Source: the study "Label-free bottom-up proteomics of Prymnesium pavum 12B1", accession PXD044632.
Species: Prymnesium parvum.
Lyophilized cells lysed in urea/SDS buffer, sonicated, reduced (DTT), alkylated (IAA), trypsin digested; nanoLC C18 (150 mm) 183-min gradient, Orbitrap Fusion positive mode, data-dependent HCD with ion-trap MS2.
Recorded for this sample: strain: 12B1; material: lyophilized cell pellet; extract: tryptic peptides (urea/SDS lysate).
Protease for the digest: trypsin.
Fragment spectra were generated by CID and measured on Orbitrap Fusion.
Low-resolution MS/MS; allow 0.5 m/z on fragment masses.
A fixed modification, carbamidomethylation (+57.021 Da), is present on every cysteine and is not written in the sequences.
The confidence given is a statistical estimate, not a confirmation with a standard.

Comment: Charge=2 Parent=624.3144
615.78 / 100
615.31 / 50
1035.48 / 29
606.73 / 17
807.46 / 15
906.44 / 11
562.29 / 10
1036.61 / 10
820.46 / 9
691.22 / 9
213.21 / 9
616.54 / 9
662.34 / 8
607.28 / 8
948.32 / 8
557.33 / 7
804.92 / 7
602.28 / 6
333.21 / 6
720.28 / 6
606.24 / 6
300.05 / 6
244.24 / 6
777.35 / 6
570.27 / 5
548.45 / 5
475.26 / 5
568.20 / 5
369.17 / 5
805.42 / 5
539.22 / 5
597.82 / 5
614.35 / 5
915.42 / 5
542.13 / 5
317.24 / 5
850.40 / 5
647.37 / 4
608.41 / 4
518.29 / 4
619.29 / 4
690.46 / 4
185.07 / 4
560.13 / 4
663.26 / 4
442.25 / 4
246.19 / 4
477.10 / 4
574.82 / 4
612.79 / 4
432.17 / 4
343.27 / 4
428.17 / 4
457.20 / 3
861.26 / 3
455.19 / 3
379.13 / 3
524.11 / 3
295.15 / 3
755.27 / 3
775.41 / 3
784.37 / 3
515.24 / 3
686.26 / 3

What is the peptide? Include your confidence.
VLSGAEGAMVGEK - high, 99%

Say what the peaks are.
213.21 -> b(2)+ | 333.21 -> y(3)+ | 428.17 -> b(5)+ | 432.17 -> y(4)+ | 518.29 -> y(11)++ | 539.22 -> b(6)-H2O+ | 557.33 -> b(6)+ | 574.82 -> y(12)++ | 614.35 -> b(7)+ | 615.31 -> p-H2O++ | 691.22 -> y(7)+ | 820.46 -> y(8)+ | 915.42 -> b(10)+ | 1035.48 -> y(11)+ | 1036.61 -> y(11)+ M+1